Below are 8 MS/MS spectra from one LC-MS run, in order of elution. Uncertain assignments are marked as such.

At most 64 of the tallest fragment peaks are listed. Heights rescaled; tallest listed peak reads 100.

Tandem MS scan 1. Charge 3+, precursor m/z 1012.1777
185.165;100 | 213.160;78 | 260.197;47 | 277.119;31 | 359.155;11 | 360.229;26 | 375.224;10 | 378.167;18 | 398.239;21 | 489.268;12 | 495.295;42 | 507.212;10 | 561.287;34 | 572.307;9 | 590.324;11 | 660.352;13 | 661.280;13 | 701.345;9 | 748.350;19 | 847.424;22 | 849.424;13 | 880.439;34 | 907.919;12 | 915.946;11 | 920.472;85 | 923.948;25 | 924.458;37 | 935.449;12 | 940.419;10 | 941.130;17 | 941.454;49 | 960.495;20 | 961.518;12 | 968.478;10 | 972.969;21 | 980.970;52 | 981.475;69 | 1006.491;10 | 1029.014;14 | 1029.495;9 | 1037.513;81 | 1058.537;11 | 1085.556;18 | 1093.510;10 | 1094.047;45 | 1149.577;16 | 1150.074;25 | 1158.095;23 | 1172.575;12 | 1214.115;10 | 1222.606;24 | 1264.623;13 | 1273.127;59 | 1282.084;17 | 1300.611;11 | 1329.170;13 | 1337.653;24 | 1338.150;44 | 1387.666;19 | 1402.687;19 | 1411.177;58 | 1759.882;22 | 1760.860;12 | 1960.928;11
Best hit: IVFETEQLLNSPSFKENHPYVGEDIK selected as M+1 [confident, 99%]
Mods: none
Calculated mass: 3032.5131 Da
Matched intensity: 79%
Protein match: Probable S-adenosylmethionine synthase (mat, O67275)
Peak identities:
185.165;100 <a2> | 213.160;78 <b2> | 260.197;47 <y2> | 277.119;31 <internal FE> | 359.155;11 <internal TEQ> | 360.229;26 <b3> | 375.224;10 <y3> | 378.167;18 <internal FET> | 398.239;21 <n/a> | 489.268;12 <b4> | 495.295;42 <n/a> | 507.212;10 <n/a> | 561.287;34 <y5> | 572.307;9 <b5-H2O> | 590.324;11 <b5> | 660.352;13 <y6> | 661.280;13 <internal PYVGED> | 701.345;9 <b6-H2O> | 748.350;19 <n/a> | 847.424;22 <b7> | 849.424;13 <n/a> | 880.439;34 <y15++> | 907.919;12 <n/a> | 915.946;11 <n/a> | 920.472;85 <y8> | 923.948;25 <y16++> | 924.458;37 <y16++ 13C> | 935.449;12 <n/a> | 940.419;10 <n/a> | 941.130;17 <y24+++> | 941.454;49 <n/a> | 960.495;20 <b8> | 961.518;12 <n/a> | 968.478;10 <n/a> | 972.969;21 <n/a> | 980.970;52 <y17++> | 981.475;69 <y17++ 13C> | 1006.491;10 <n/a> | 1029.014;14 <y18-NH3++> | 1029.495;9 <n/a> | 1037.513;81 <y18++> | 1058.537;11 <n/a> | 1085.556;18 <y19-NH3++> | 1093.510;10 <n/a> | 1094.047;45 <y19++> | 1149.577;16 <y20-NH3++> | 1150.074;25 <y20-NH3++ 13C> | 1158.095;23 <y20++> | 1172.575;12 <n/a> | 1214.115;10 <n/a> | 1222.606;24 <y21++> | 1264.623;13 <y22-NH3++> | 1273.127;59 <y22++> | 1282.084;17 <n/a> | 1300.611;11 <y11> | 1329.170;13 <n/a> | 1337.653;24 <y23++> | 1338.150;44 <y23++ 13C> | 1387.666;19 <b24++> | 1402.687;19 <y24-NH3++> | 1411.177;58 <y24++> | 1759.882;22 <y15> | 1760.860;12 <n/a> | 1960.928;11 <y17>

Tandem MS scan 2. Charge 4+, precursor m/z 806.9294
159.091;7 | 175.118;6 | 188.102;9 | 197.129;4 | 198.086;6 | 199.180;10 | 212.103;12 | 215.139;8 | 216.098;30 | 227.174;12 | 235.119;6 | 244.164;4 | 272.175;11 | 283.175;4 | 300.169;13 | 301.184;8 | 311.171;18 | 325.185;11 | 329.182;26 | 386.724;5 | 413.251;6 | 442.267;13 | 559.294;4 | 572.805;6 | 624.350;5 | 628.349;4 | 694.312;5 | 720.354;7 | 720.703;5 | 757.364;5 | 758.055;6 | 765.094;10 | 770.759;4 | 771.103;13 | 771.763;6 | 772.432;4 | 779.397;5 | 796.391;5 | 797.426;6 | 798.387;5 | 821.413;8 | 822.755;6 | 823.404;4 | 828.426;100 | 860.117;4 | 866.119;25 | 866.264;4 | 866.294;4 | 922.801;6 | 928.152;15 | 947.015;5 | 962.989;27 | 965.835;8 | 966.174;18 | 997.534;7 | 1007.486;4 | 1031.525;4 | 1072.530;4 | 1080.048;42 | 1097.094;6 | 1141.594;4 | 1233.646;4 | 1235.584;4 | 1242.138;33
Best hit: NTLLWIPNLPHPSVPVGEDEKDNVEVRR selected as M+1 [fairly confident, 90%]
Mods: none
Calculated mass: 3222.6786 Da
Matched intensity: 78%
Protein match: Serine--tRNA ligase (serS, O66647)
Peak identities:
159.091;7 <Imm-W> | 175.118;6 <y1> | 188.102;9 <a2> | 197.129;4 <internal VP> | 198.086;6 <b2-H2O> | 199.180;10 <internal LL-CO> | 212.103;12 <internal PN> | 215.139;8 <internal TL> | 216.098;30 <b2> | 227.174;12 <internal LL> | 235.119;6 <internal PH> | 244.164;4 <n/a> | 272.175;11 <internal LW-CO> | 283.175;4 <n/a> | 300.169;13 <internal LW> | 301.184;8 <a3> | 311.171;18 <b3-H2O> | 325.185;11 <internal IPN> | 329.182;26 <b3> | 386.724;5 <y6++> | 413.251;6 <n/a> | 442.267;13 <b4> | 559.294;4 <internal PNLPH> | 572.805;6 <y9++> | 624.350;5 <n/a> | 628.349;4 <b5> | 694.312;5 <n/a> | 720.354;7 <y19+++> | 720.703;5 <n/a> | 757.364;5 <n/a> | 758.055;6 <y20+++> | 765.094;10 <n/a> | 770.759;4 <n/a> | 771.103;13 <n/a> | 771.763;6 <n/a> | 772.432;4 <y6> | 779.397;5 <n/a> | 796.391;5 <n/a> | 797.426;6 <n/a> | 798.387;5 <n/a> | 821.413;8 <y14++> | 822.755;6 <n/a> | 823.404;4 <n/a> | 828.426;100 <y22+++> | 860.117;4 <n/a> | 866.119;25 <y23+++> | 866.264;4 <n/a> | 866.294;4 <n/a> | 922.801;6 <n/a> | 928.152;15 <y24+++> | 947.015;5 <n/a> | 962.989;27 <y17++> | 965.835;8 <y25+++> | 966.174;18 <y25+++ 13C> | 997.534;7 <y8-H2O> | 1007.486;4 <n/a> | 1031.525;4 <y18++> | 1072.530;4 <n/a> | 1080.048;42 <y19++> | 1097.094;6 <n/a> | 1141.594;4 <n/a> | 1233.646;4 <n/a> | 1235.584;4 <n/a> | 1242.138;33 <y22++>

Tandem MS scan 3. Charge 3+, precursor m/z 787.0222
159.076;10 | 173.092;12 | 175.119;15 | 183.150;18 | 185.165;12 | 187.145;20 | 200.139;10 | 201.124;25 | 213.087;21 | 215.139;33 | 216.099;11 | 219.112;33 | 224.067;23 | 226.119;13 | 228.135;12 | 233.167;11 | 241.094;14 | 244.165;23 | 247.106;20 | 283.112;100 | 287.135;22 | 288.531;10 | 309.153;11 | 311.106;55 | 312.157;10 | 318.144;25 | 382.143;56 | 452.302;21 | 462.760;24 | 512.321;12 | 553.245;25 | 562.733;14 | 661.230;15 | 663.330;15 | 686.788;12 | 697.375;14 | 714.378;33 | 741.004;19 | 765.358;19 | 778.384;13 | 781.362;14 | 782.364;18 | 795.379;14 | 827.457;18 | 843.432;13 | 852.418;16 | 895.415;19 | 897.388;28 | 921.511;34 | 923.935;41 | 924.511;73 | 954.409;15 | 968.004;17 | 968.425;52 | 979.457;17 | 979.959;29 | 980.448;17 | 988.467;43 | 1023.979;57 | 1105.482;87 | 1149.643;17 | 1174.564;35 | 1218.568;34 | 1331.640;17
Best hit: M[+15.9949]YAEGSLEELLHADNC[+57.0215]GYIR selected as M+2 [confident, 99%]
Mods: oxidation on M1 and carbamidomethylation on C16
Calculated mass: 2356.0464 Da
Matched intensity: 48%
Protein match: Beta-ketoacyl-[acyl-carrier-protein] synthase III (fabH, O67185)
Peak identities:
159.076;10 <n/a> | 173.092;12 <n/a> | 175.119;15 <y1> | 183.150;18 <n/a> | 185.165;12 <n/a> | 187.145;20 <n/a> | 200.139;10 <n/a> | 201.124;25 <internal SL> | 213.087;21 <n/a> | 215.139;33 <n/a> | 216.099;11 <n/a> | 219.112;33 <n/a> | 224.067;23 <n/a> | 226.119;13 <n/a> | 228.135;12 <n/a> | 233.167;11 <n/a> | 241.094;14 <n/a> | 244.165;23 <n/a> | 247.106;20 <b2-CH4SO> | 283.112;100 <a2> | 287.135;22 <n/a> | 288.531;10 <n/a> | 309.153;11 <n/a> | 311.106;55 <b2> | 312.157;10 <n/a> | 318.144;25 <b3-CH4SO> | 382.143;56 <b3> | 452.302;21 <n/a> | 462.760;24 <n/a> | 512.321;12 <n/a> | 553.245;25 <y9++> | 562.733;14 <n/a> | 661.230;15 <n/a> | 663.330;15 <n/a> | 686.788;12 <n/a> | 697.375;14 <n/a> | 714.378;33 <n/a> | 741.004;19 <n/a> | 765.358;19 <n/a> | 778.384;13 <n/a> | 781.362;14 <n/a> | 782.364;18 <y6> | 795.379;14 <y13++> | 827.457;18 <n/a> | 843.432;13 <n/a> | 852.418;16 <n/a> | 895.415;19 <n/a> | 897.388;28 <y7> | 921.511;34 <n/a> | 923.935;41 <y16++> | 924.511;73 <n/a> | 954.409;15 <n/a> | 968.004;17 <n/a> | 968.425;52 <y8> | 979.457;17 <y17-H2O++> | 979.959;29 <y17-H2O++ 13C> | 980.448;17 <n/a> | 988.467;43 <y17++> | 1023.979;57 <y18++> | 1105.482;87 <y9> | 1149.643;17 <n/a> | 1174.564;35 <n/a> | 1218.568;34 <y10> | 1331.640;17 <y11>

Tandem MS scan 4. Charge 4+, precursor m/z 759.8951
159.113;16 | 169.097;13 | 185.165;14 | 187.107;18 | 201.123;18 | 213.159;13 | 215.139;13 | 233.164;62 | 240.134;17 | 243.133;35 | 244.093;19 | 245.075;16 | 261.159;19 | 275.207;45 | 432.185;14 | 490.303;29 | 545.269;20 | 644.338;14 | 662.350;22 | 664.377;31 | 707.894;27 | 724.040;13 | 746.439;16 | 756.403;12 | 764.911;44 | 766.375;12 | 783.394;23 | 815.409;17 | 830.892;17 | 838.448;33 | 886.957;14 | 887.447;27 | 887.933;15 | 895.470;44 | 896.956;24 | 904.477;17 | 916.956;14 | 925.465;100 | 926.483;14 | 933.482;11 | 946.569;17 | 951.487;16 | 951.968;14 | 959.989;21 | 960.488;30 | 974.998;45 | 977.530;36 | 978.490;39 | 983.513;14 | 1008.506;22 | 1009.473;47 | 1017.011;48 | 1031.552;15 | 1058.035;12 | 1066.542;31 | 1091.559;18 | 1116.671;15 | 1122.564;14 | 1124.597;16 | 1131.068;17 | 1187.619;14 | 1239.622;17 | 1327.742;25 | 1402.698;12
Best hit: VSASFGILEVNENFNSPEEILKEVDKK selected as M+1 [confident, 99%]
Mods: none
Calculated mass: 3034.5499 Da
Matched intensity: 46%
Protein match: diguanylate cyclase (aq_689, O66912)
Peak identities:
159.113;16 <a2> | 169.097;13 <b2-H2O> | 185.165;14 <n/a> | 187.107;18 <b2> | 201.123;18 <n/a> | 213.159;13 <n/a> | 215.139;13 <internal LE-CO> | 233.164;62 <n/a> | 240.134;17 <b3-H2O> | 243.133;35 <internal LE> | 244.093;19 <internal NE> | 245.075;16 <n/a> | 261.159;19 <n/a> | 275.207;45 <y2> | 432.185;14 <n/a> | 490.303;29 <n/a> | 545.269;20 <n/a> | 644.338;14 <b7-H2O> | 662.350;22 <b7> | 664.377;31 <y11++> | 707.894;27 <y12++> | 724.040;13 <n/a> | 746.439;16 <y6> | 756.403;12 <y13-NH3++> | 764.911;44 <y13++> | 766.375;12 <n/a> | 783.394;23 <n/a> | 815.409;17 <n/a> | 830.892;17 <n/a> | 838.448;33 <y14++> | 886.957;14 <y15-NH3++> | 887.447;27 <n/a> | 887.933;15 <n/a> | 895.470;44 <y15++> | 896.956;24 <n/a> | 904.477;17 <b9> | 916.956;14 <n/a> | 925.465;100 <n/a> | 926.483;14 <n/a> | 933.482;11 <n/a> | 946.569;17 <n/a> | 951.487;16 <n/a> | 951.968;14 <n/a> | 959.989;21 <y16++> | 960.488;30 <y16++ 13C> | 974.998;45 <n/a> | 977.530;36 <n/a> | 978.490;39 <n/a> | 983.513;14 <n/a> | 1008.506;22 <y17-NH3++> | 1009.473;47 <n/a> | 1017.011;48 <y17++> | 1031.552;15 <n/a> | 1058.035;12 <y18-NH3++> | 1066.542;31 <y18++> | 1091.559;18 <n/a> | 1116.671;15 <n/a> | 1122.564;14 <y19-NH3++> | 1124.597;16 <n/a> | 1131.068;17 <y19++> | 1187.619;14 <y20++> | 1239.622;17 <n/a> | 1327.742;25 <y11> | 1402.698;12 <n/a>

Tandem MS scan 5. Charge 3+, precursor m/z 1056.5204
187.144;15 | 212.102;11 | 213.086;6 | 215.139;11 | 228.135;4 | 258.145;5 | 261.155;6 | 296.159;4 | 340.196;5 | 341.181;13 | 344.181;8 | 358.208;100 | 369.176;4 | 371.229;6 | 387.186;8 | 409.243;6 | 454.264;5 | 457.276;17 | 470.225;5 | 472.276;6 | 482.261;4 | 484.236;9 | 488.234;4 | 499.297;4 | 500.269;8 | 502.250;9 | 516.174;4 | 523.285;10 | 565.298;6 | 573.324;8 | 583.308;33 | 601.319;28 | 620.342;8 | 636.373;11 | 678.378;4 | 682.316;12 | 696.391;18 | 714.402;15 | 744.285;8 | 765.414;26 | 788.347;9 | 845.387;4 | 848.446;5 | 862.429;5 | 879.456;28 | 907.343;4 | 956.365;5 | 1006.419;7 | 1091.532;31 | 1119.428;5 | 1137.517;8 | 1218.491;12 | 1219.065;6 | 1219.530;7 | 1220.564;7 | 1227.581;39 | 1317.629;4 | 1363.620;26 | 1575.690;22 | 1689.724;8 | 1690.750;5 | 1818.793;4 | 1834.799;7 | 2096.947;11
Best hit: TIETGVIPPTINLENPDPEC[+71.0371]DLDYVPNK [leaning, 75%]
Peak identities:
187.144;15 <a2> | 212.102;11 <internal NP> | 213.086;6 <internal PD> | 215.139;11 <b2> | 228.135;4 <internal IN> | 258.145;5 <internal TGV> | 261.155;6 <y2> | 296.159;4 <internal PPT> | 340.196;5 <y3-H2O> | 341.181;13 <y3-NH3> | 344.181;8 <b3> | 358.208;100 <y3> | 369.176;4 <n/a> | 371.229;6 <internal TGVI> | 387.186;8 <internal ETGV> | 409.243;6 <internal IPPT> | 454.264;5 <n/a> | 457.276;17 <y4> | 470.225;5 <n/a> | 472.276;6 <n/a> | 482.261;4 <n/a> | 484.236;9 <b5-H2O> | 488.234;4 <n/a> | 499.297;4 <n/a> | 500.269;8 <n/a> | 502.250;9 <b5> | 516.174;4 <internal DPEC[+71.0371]> | 523.285;10 <internal PPTIN> | 565.298;6 <n/a> | 573.324;8 <a6> | 583.308;33 <b6-H2O> | 601.319;28 <b6> | 620.342;8 <y5> | 636.373;11 <internal PPTINL> | 678.378;4 <n/a> | 682.316;12 <y11++> | 696.391;18 <b7-H2O> | 714.402;15 <b7> | 744.285;8 <internal PEC[+71.0371]DLD> | 765.414;26 <n/a> | 788.347;9 <y13++> | 845.387;4 <y14++> | 848.446;5 <y7> | 862.429;5 <n/a> | 879.456;28 <n/a> | 907.343;4 <n/a> | 956.365;5 <n/a> | 1006.419;7 <n/a> | 1091.532;31 <n/a> | 1119.428;5 <n/a> | 1137.517;8 <y9> | 1218.491;12 <n/a> | 1219.065;6 <y21-NH3++> | 1219.530;7 <n/a> | 1220.564;7 <n/a> | 1227.581;39 <y21++> | 1317.629;4 <n/a> | 1363.620;26 <y11> | 1575.690;22 <y13> | 1689.724;8 <y14> | 1690.750;5 <n/a> | 1818.793;4 <y15> | 1834.799;7 <n/a> | 2096.947;11 <n/a>

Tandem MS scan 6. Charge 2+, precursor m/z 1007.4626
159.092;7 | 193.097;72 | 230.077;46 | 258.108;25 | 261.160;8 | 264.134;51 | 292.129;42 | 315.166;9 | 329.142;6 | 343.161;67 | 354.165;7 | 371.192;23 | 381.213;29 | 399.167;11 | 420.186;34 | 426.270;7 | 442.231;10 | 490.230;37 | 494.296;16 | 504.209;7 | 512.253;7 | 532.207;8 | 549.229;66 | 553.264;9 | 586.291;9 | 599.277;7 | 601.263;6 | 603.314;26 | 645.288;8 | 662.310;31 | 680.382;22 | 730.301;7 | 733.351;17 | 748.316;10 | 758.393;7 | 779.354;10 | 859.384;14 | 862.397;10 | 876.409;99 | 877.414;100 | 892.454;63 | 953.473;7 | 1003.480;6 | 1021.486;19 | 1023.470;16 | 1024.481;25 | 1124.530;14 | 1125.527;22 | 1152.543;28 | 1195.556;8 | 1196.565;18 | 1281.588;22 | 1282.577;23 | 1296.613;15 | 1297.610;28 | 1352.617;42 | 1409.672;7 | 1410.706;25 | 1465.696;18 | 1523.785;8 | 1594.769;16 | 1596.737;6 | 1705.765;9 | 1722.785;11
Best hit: [+57.0215]-YAQELAEMEPDWISFK [leaning, 65%]
Peak identities:
159.092;7 <Imm-W> | 193.097;72 <a1> | 230.077;46 <n/a> | 258.108;25 <internal QE> | 261.160;8 <n/a> | 264.134;51 <a2> | 292.129;42 <b2> | 315.166;9 <n/a> | 329.142;6 <internal AQE> | 343.161;67 <n/a> | 354.165;7 <n/a> | 371.192;23 <internal QEL> | 381.213;29 <y3> | 399.167;11 <internal PDW> | 420.186;34 <b3> | 426.270;7 <n/a> | 442.231;10 <internal AQEL> | 490.230;37 <n/a> | 494.296;16 <y4> | 504.209;7 <n/a> | 512.253;7 <internal PDWI> | 532.207;8 <b4-NH3> | 549.229;66 <b4> | 553.264;9 <n/a> | 586.291;9 <n/a> | 599.277;7 <internal PDWIS> | 601.263;6 <n/a> | 603.314;26 <n/a> | 645.288;8 <b5-NH3> | 662.310;31 <b5> | 680.382;22 <y5> | 730.301;7 <n/a> | 733.351;17 <b6> | 748.316;10 <n/a> | 758.393;7 <n/a> | 779.354;10 <n/a> | 859.384;14 <n/a> | 862.397;10 <b7> | 876.409;99 <n/a> | 877.414;100 <n/a> | 892.454;63 <y7> | 953.473;7 <n/a> | 1003.480;6 <y8-H2O> | 1021.486;19 <y8> | 1023.470;16 <n/a> | 1024.481;25 <n/a> | 1124.530;14 <n/a> | 1125.527;22 <n/a> | 1152.543;28 <y9> | 1195.556;8 <n/a> | 1196.565;18 <n/a> | 1281.588;22 <y10> | 1282.577;23 <n/a> | 1296.613;15 <n/a> | 1297.610;28 <n/a> | 1352.617;42 <y11> | 1409.672;7 <n/a> | 1410.706;25 <n/a> | 1465.696;18 <y12> | 1523.785;8 <n/a> | 1594.769;16 <y13> | 1596.737;6 <n/a> | 1705.765;9 <y14-NH3> | 1722.785;11 <y14>

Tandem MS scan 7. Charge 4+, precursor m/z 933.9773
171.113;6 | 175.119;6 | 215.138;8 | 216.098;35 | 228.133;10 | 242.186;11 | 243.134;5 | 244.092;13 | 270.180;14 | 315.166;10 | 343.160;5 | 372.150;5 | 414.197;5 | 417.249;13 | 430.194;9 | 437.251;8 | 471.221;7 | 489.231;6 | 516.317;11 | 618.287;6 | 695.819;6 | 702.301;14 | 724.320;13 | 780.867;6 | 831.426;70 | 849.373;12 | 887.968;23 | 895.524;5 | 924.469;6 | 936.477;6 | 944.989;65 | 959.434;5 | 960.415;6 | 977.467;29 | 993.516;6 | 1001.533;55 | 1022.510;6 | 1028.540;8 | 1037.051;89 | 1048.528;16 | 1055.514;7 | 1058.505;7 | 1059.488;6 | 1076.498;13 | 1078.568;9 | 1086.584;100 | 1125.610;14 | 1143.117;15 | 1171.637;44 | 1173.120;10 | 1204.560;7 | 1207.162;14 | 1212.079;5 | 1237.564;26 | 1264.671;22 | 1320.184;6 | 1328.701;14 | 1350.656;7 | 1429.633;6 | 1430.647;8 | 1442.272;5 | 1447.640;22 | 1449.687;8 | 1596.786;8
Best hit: TNVDSGQFGAVQDAGIVALNLPEEEVEKIRDVYR selected as M+1 [confident, 99%]
Mods: none
Calculated mass: 3730.8802 Da
Matched intensity: 74%
Protein match: LL-diaminopimelate aminotransferase (dapL, O66630)
Peak identities:
171.113;6 <internal AV> | 175.119;6 <y1> | 215.138;8 <n/a> | 216.098;35 <b2> | 228.133;10 <internal VQ> | 242.186;11 <internal KI> | 243.134;5 <n/a> | 244.092;13 <internal QD> | 270.180;14 <internal GIV> | 315.166;10 <b3> | 343.160;5 <internal VQD> | 372.150;5 <internal QDAG> | 414.197;5 <internal AVQD> | 417.249;13 <n/a> | 430.194;9 <b4> | 437.251;8 <y3> | 471.221;7 <n/a> | 489.231;6 <n/a> | 516.317;11 <n/a> | 618.287;6 <n/a> | 695.819;6 <n/a> | 702.301;14 <b7> | 724.320;13 <n/a> | 780.867;6 <n/a> | 831.426;70 <y13++> | 849.373;12 <b8> | 887.968;23 <y14++> | 895.524;5 <n/a> | 924.469;6 <n/a> | 936.477;6 <y15-NH3++> | 944.989;65 <y15++> | 959.434;5 <n/a> | 960.415;6 <n/a> | 977.467;29 <n/a> | 993.516;6 <n/a> | 1001.533;55 <y16++> | 1022.510;6 <n/a> | 1028.540;8 <y17-NH3++> | 1037.051;89 <y17++> | 1048.528;16 <n/a> | 1055.514;7 <n/a> | 1058.505;7 <n/a> | 1059.488;6 <n/a> | 1076.498;13 <b11> | 1078.568;9 <n/a> | 1086.584;100 <y18++> | 1125.610;14 <n/a> | 1143.117;15 <y19++> | 1171.637;44 <y20++> | 1173.120;10 <n/a> | 1204.560;7 <b12> | 1207.162;14 <y21++> | 1212.079;5 <n/a> | 1237.564;26 <n/a> | 1264.671;22 <y22++> | 1320.184;6 <y23-NH3++> | 1328.701;14 <y23++> | 1350.656;7 <n/a> | 1429.633;6 <b15-H2O> | 1430.647;8 <b15-H2O 13C> | 1442.272;5 <y26++> | 1447.640;22 <b15> | 1449.687;8 <n/a> | 1596.786;8 <n/a>

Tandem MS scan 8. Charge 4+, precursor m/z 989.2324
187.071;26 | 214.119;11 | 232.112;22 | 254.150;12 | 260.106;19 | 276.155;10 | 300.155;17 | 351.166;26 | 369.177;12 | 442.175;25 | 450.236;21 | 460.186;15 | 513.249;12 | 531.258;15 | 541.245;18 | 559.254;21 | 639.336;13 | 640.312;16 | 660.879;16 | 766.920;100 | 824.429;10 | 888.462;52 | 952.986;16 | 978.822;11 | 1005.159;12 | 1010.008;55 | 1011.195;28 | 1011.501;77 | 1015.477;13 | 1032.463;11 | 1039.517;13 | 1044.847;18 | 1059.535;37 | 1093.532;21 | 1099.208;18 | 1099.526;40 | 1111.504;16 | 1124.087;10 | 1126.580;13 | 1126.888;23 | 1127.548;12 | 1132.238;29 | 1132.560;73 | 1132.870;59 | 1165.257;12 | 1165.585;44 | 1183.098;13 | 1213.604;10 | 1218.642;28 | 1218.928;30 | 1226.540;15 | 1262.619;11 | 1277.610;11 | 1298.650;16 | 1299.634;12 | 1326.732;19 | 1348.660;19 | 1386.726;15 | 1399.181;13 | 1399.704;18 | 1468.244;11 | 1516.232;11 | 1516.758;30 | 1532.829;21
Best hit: EGIC[+57.0215]VVYTPHTTAC[+57.0215]VFVNEGADPDVVRDIVYSLEK selected as M+1 [confident, 99%]
Mods: carbamidomethylation on C4 and carbamidomethylation on C14
Calculated mass: 3951.9023 Da
Matched intensity: 50%
Protein match: YjbQ family protein (aq_1965, O67777)
Peak identities:
187.071;26 <b2> | 214.119;11 <internal VN> | 232.112;22 <internal C[+57.0215]V-CO> | 254.150;12 <n/a> | 260.106;19 <internal C[+57.0215]V> | 276.155;10 <y2> | 300.155;17 <b3> | 351.166;26 <n/a> | 369.177;12 <n/a> | 442.175;25 <b4-H2O> | 450.236;21 <n/a> | 460.186;15 <b4> | 513.249;12 <n/a> | 531.258;15 <a5> | 541.245;18 <b5-H2O> | 559.254;21 <b5> | 639.336;13 <y5> | 640.312;16 <b6-H2O> | 660.879;16 <y11++> | 766.920;100 <y13++> | 824.429;10 <y14++> | 888.462;52 <y16++> | 952.986;16 <y17++> | 978.822;11 <y26+++> | 1005.159;12 <n/a> | 1010.008;55 <y18++> | 1011.195;28 <n/a> | 1011.501;77 <n/a> | 1015.477;13 <n/a> | 1032.463;11 <n/a> | 1039.517;13 <n/a> | 1044.847;18 <y28+++> | 1059.535;37 <y19++> | 1093.532;21 <n/a> | 1099.208;18 <y29+++> | 1099.526;40 <n/a> | 1111.504;16 <n/a> | 1124.087;10 <n/a> | 1126.580;13 <n/a> | 1126.888;23 <n/a> | 1127.548;12 <n/a> | 1132.238;29 <y30+++> | 1132.560;73 <n/a> | 1132.870;59 <n/a> | 1165.257;12 <y31+++> | 1165.585;44 <y31+++ 13C> | 1183.098;13 <n/a> | 1213.604;10 <n/a> | 1218.642;28 <n/a> | 1218.928;30 <n/a> | 1226.540;15 <n/a> | 1262.619;11 <y22++> | 1277.610;11 <n/a> | 1298.650;16 <n/a> | 1299.634;12 <n/a> | 1326.732;19 <n/a> | 1348.660;19 <y24++> | 1386.726;15 <n/a> | 1399.181;13 <y25++> | 1399.704;18 <n/a> | 1468.244;11 <n/a> | 1516.232;11 <y27++> | 1516.758;30 <n/a> | 1532.829;21 <y13>

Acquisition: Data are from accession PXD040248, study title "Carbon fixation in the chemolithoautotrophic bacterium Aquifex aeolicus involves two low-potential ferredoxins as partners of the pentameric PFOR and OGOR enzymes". Material from Aquifex aeolicus was analysed. Conditions of this sample: strain: VF5; material: cells; medium: SME mineral medium with H2/CO2 and thiosulfate; time: late exponential phase; extract: soluble fraction. Peptides were generated by digestion with trypsin. Spectra from Q Exactive, fragmentation method HCD.